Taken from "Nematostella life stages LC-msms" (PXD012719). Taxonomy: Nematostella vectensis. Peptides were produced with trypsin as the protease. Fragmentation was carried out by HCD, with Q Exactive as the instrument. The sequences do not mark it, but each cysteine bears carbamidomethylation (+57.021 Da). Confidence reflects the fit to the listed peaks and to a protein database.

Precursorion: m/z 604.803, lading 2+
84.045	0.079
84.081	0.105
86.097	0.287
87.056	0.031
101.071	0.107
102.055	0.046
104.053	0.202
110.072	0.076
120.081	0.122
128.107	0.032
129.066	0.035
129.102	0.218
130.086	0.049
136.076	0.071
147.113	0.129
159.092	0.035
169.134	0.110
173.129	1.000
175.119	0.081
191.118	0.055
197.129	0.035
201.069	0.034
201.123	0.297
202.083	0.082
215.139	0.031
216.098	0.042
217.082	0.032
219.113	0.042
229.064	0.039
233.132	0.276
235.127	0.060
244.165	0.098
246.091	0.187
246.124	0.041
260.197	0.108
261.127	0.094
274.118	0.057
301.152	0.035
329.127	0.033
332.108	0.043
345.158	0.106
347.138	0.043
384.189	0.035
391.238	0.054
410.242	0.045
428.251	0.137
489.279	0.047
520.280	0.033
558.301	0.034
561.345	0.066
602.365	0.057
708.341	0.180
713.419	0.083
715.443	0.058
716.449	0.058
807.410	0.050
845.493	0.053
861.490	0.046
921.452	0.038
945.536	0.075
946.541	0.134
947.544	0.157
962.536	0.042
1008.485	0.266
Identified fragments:
* 147.113 = y1
* 260.197 = y2
* 391.238 = y3
* 520.280 = y4
* 708.341 = y6
* 807.410 = y7
* 921.452 = y8
* 1008.485 = y9
* 201.123 = b2
* 129.102 = y1-H2O
* 130.086 = y1-NH3
* 384.189 = b4-H2O
* 173.129 = a2
* 202.083 = internal-SN
* 301.152 = internal-VSN
* 84.045 = Imm-E-H2O
* 84.081 = Imm-K-NH3
* 86.097 = Imm-L/I
* 87.056 = Imm-N
* 102.055 = Imm-E
* 104.053 = Imm-M
ID: TVSNVGMEMLK
Confidence: almost certain, 99%
Modifications: none | Elemental formula: C50H89N13O17S2 | Backbone bonds with an ion: 8 of 10 | Protein match: Alkylglycerone-phosphate synthase (NEMVEDRAFT_v1g240794, A7RUJ7) | Observed mass: 1207.591 Da | Residues the ladder does not order: T1-V2, G6-M7